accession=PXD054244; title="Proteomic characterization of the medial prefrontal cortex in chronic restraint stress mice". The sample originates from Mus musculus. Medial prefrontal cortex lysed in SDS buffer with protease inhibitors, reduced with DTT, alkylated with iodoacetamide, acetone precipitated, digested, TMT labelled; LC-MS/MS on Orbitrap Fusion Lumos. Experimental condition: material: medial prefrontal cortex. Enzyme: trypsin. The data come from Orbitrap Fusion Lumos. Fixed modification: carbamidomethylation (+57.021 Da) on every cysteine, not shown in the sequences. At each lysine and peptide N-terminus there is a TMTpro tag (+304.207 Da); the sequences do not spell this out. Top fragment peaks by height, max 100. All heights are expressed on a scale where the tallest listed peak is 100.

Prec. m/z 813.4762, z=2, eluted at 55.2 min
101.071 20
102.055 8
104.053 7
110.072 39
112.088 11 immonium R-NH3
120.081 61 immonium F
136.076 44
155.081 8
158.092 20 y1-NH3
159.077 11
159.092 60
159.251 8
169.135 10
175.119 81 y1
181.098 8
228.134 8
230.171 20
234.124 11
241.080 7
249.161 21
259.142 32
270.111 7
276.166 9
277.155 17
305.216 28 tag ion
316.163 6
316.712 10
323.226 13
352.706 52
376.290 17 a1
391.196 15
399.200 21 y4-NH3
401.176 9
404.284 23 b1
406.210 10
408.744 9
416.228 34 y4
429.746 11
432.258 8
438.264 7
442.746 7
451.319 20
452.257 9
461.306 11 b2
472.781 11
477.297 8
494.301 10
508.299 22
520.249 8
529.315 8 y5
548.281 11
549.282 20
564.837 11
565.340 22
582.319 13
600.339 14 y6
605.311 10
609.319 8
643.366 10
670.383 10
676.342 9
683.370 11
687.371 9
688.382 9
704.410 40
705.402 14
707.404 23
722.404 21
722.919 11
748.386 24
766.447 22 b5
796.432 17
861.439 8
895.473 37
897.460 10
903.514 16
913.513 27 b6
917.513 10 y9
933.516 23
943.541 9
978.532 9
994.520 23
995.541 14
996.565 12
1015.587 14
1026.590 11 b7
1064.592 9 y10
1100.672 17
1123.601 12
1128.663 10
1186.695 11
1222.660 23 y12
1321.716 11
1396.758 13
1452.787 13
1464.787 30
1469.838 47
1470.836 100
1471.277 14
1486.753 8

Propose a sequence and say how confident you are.
VGTFGFLALPGSR, very high, 99%

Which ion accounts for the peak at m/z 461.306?
m/z 461.306 = b2; the first 2 residues (VG), charge 1+.